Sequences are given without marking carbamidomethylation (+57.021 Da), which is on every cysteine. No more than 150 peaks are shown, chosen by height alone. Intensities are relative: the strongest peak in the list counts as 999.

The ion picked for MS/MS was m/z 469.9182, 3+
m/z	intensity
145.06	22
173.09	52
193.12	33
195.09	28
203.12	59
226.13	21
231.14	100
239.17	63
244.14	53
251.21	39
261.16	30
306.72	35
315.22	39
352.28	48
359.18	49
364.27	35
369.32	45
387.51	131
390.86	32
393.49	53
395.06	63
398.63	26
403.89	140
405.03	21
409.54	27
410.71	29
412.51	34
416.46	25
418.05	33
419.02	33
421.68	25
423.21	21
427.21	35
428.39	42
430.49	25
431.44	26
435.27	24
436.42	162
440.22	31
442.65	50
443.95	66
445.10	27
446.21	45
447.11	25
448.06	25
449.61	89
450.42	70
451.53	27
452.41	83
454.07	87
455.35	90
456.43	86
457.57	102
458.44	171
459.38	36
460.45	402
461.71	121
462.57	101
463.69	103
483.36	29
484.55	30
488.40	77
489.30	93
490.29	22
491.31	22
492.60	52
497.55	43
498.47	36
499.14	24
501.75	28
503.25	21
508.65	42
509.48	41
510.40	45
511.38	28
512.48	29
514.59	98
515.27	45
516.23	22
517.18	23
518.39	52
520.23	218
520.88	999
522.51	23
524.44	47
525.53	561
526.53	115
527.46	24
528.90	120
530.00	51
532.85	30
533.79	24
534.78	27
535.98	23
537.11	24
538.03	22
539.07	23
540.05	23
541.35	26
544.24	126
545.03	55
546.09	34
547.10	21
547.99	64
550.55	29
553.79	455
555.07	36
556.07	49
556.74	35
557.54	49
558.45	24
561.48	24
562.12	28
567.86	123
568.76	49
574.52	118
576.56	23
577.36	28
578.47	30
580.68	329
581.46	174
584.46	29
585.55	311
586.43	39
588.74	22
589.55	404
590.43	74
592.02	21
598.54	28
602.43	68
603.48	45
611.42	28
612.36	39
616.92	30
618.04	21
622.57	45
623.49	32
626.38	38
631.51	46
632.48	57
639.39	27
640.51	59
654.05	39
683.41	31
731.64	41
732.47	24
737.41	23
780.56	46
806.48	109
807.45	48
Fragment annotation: 261.16 -> y2; 806.48 -> y6; 403.89 -> y6^2; 460.45 -> y7^2; 528.90 -> y8^2; 585.55 -> y9^2; 436.42 -> y10^3; 239.17 -> b2; 489.30 -> b4; 602.43 -> b5; 574.52 -> b9^2; 490.29 -> b4 M+1; 807.45 -> y6 M+1
Best match: THIHIPYRENK
Confidence: 0.99
Modifications: none | Calculated mass: 1406.7419 Da | Cleavages seen: 6 of 10 | Measured neutral mass: 1406.733 Da | Residues the ladder does not order: P6-E9, N10-K11

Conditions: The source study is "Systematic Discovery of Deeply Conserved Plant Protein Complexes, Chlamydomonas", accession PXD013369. The biological material was derived from Chlamydomonas reinhardtii. The sample: run type: fraction series; strain: UTEX 2337 (cell wall-less); material: whole cells; extract: nuclear extract (CelLytic PN kit); method: size exclusion fractionation (BioSep-SEC-s4000), Orbitrap Fusion; fraction: 34. Digestion of the proteins employed trypsin. MS2 resolution: low (0.5 m/z tolerance).